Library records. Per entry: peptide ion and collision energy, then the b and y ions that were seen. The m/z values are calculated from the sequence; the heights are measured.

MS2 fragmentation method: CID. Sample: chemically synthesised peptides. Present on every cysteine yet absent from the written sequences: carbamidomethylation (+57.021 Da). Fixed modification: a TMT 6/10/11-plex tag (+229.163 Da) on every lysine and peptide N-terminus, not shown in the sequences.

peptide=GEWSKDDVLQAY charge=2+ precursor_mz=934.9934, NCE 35
mass=416.234;height=50 <b(2)>
mass=581.319;height=220 <b(6)²⁺>
mass=602.314;height=30 <b(3)>
mass=638.832;height=599 <b(7)²⁺>
mass=688.367;height=200 <b(8)²⁺>
mass=689.346;height=40 <b(4)>
mass=708.356;height=20 <y(6)>
mass=744.909;height=200 <b(9)²⁺>
mass=791.901;height=30 <y(11)²⁺>
mass=808.938;height=999 <b(10)²⁺>
mass=823.383;height=40 <y(7)>
mass=844.456;height=480 <b(11)²⁺>
mass=1161.630;height=50 <b(6)>
mass=1267.673;height=20 <y(9)>
mass=1276.657;height=50 <b(7)>
mass=1375.726;height=30 <b(8)>
mass=1453.752;height=30 <y(10)>
mass=1488.810;height=40 <b(9)>

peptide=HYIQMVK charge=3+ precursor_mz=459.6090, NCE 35
mass=238.176;height=30 <y(2)²⁺>
mass=265.650;height=30 <b(2)²⁺>
mass=303.696;height=40 <y(3)²⁺>
mass=322.192;height=120 <b(3)²⁺>
mass=367.229;height=210 <b(1)>
mass=376.276;height=669 <y(1)>
mass=386.221;height=999 <b(4)²⁺>
mass=424.267;height=20 <y(5)²⁺>
mass=451.741;height=400 <b(5)²⁺>
mass=475.344;height=420 <y(2)>
mass=501.276;height=240 <b(6)²⁺>
mass=505.799;height=10 <y(6)²⁺>
mass=530.292;height=120 <b(2)>
mass=606.385;height=390 <y(3)>
mass=643.377;height=380 <b(3)>
mass=734.443;height=70 <y(4)>
mass=771.435;height=80 <b(4)>
mass=902.476;height=20 <b(5)>

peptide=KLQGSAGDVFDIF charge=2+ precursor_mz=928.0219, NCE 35
mass=550.845;height=10 <b(7)²⁺>
mass=587.428;height=20 <b(1)>
mass=608.359;height=210 <b(8)²⁺>
mass=657.893;height=80 <b(9)²⁺>
mass=700.512;height=10 <b(2)>
mass=731.427;height=70 <b(10)²⁺>
mass=788.940;height=999 <b(11)²⁺>
mass=828.571;height=20 <b(3)>
mass=845.482;height=270 <b(12)²⁺>
mass=885.592;height=10 <b(4)>
mass=1043.661;height=10 <b(6)>
mass=1215.710;height=20 <b(8)>
mass=1314.778;height=10 <b(9)>

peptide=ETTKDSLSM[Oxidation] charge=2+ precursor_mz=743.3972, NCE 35
mass=253.085;height=10 <y(2)>
mass=359.213;height=50 <b(1)>
mass=460.260;height=70 <b(2)>
mass=517.300;height=999 <b(5)²⁺>
mass=561.308;height=120 <b(3)>
mass=617.358;height=310 <b(7)²⁺>
mass=660.874;height=350 <b(8)²⁺>
mass=918.566;height=10 <b(4)>
mass=925.486;height=20 <y(6)>
mass=1026.534;height=20 <y(7)>
mass=1033.593;height=50 <b(5)>
mass=1120.625;height=10 <b(6)>
mass=1127.582;height=40 <y(8)>
mass=1233.709;height=20 <b(7)>

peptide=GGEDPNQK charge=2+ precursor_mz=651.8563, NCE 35
mass=344.213;height=10 <b(2)>
mass=376.276;height=40 <y(1)>
mass=473.256;height=70 <b(3)>
mass=504.334;height=30 <y(2)>
mass=588.283;height=999 <b(4)>
mass=618.377;height=20 <y(3)>
mass=715.430;height=939 <y(4)>
mass=799.378;height=20 <b(6)>
mass=830.457;height=40 <y(5)>
mass=927.437;height=30 <b(7)>

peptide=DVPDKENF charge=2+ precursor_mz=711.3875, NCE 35
mass=280.129;height=10 <y(2)>
mass=345.197;height=819 <b(1)>
mass=444.266;height=509 <b(2)>
mass=489.758;height=30 <y(6)²⁺>
mass=507.305;height=140 <b(5)²⁺>
mass=539.293;height=30 <y(7)²⁺>
mass=541.318;height=30 <b(3)>
mass=571.827;height=519 <b(6)²⁺>
mass=628.848;height=999 <b(7)²⁺>
mass=656.345;height=929 <b(4)>
mass=766.430;height=969 <y(4)>
mass=881.457;height=50 <y(5)>
mass=978.509;height=939 <y(6)>
mass=1077.578;height=370 <y(7)>

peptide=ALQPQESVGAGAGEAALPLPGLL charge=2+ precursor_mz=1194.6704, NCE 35
mass=399.260;height=320 <y(4)>
mass=542.350;height=60 <b(3)>
mass=609.397;height=639 <y(6)>
mass=722.481;height=230 <y(7)>
mass=793.518;height=50 <y(8)>
mass=864.555;height=40 <y(9)>
mass=896.504;height=40 <b(6)>
mass=983.536;height=20 <b(7)>
mass=1050.619;height=80 <y(11)>
mass=1082.604;height=200 <b(8)>
mass=1121.656;height=20 <y(12)>
mass=1139.626;height=30 <b(9)>
mass=1178.678;height=50 <y(13)>
mass=1210.663;height=120 <b(10)>
mass=1249.715;height=20 <y(14)>
mass=1267.684;height=20 <b(11)>
mass=1306.737;height=150 <y(15)>
mass=1338.721;height=110 <b(12)>
mass=1395.743;height=10 <b(13)>
mass=1405.805;height=10 <y(16)>
mass=1492.837;height=20 <y(17)>
mass=1524.786;height=70 <b(14)>
mass=1595.823;height=80 <b(15)>
mass=1666.860;height=240 <b(16)>
mass=1779.944;height=999 <b(17)>
mass=1846.991;height=30 <y(20)>
mass=1990.081;height=380 <b(19)>

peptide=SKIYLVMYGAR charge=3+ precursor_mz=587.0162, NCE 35
mass=175.119;height=50 <y(1)>
mass=303.178;height=30 <y(3)>
mass=317.202;height=40 <b(1)>
mass=337.734;height=180 <b(2)²⁺>
mass=394.276;height=250 <b(3)²⁺>
mass=466.241;height=110 <y(4)>
mass=475.807;height=569 <b(4)²⁺>
mass=486.752;height=20 <y(8)²⁺>
mass=532.349;height=999 <b(5)²⁺>
mass=543.294;height=40 <y(9)²⁺>
mass=581.884;height=20 <b(6)²⁺>
mass=597.281;height=170 <y(5)>
mass=647.404;height=739 <b(7)²⁺>
mass=674.460;height=20 <b(2)>
mass=696.350;height=250 <y(6)>
mass=721.923;height=130 <y(10)²⁺>
mass=728.936;height=260 <b(8)²⁺>
mass=757.446;height=509 <b(9)²⁺>
mass=787.544;height=40 <b(3)>
mass=792.965;height=260 <b(10)²⁺>
mass=809.434;height=230 <y(7)>
mass=950.608;height=30 <b(4)>
mass=972.497;height=150 <y(8)>
mass=1063.692;height=30 <b(5)>
mass=1085.581;height=60 <y(9)>
mass=1162.760;height=30 <b(6)>

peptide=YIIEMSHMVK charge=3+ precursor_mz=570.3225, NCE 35
mass=372.225;height=182 <y(4)²⁺>
mass=376.276;height=272 <y(1)>
mass=475.344;height=999 <y(2)>
mass=552.292;height=545 <b(7)²⁺>
mass=606.385;height=636 <y(3)>
mass=617.812;height=363 <b(8)²⁺>
mass=619.402;height=182 <b(3)>
mass=667.346;height=182 <b(9)²⁺>
mass=748.444;height=272 <b(4)>
mass=879.485;height=182 <b(5)>
mass=966.517;height=363 <b(6)>

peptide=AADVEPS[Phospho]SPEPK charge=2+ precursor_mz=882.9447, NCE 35
mass=301.207;height=30 <b(1)>
mass=372.244;height=30 <b(2)>
mass=376.276;height=150 <y(1)>
mass=473.328;height=490 <y(2)>
mass=477.231;height=40 <y(6)²⁺>
mass=487.271;height=390 <b(3)>
mass=525.757;height=10 <y(7)²⁺>
mass=586.340;height=160 <b(4)>
mass=590.278;height=20 <y(8)²⁺>
mass=602.371;height=40 <y(3)>
mass=639.813;height=10 <y(9)²⁺>
mass=697.326;height=40 <y(10)²⁺>
mass=699.424;height=290 <y(4)>
mass=715.382;height=999 <b(5)>
mass=732.845;height=40 <y(11)²⁺>
mass=786.456;height=280 <y(5)>
mass=812.435;height=100 <b(6)>
mass=953.454;height=230 <y(6)>
mass=1050.507;height=210 <y(7)>
mass=1066.466;height=30 <b(8)>
mass=1163.518;height=20 <b(9)>
mass=1179.550;height=10 <y(8)>
mass=1278.618;height=80 <y(9)>
mass=1292.561;height=110 <b(10)>
mass=1389.614;height=50 <b(11)>
mass=1393.645;height=20 <y(10)>
mass=1464.682;height=20 <y(11)>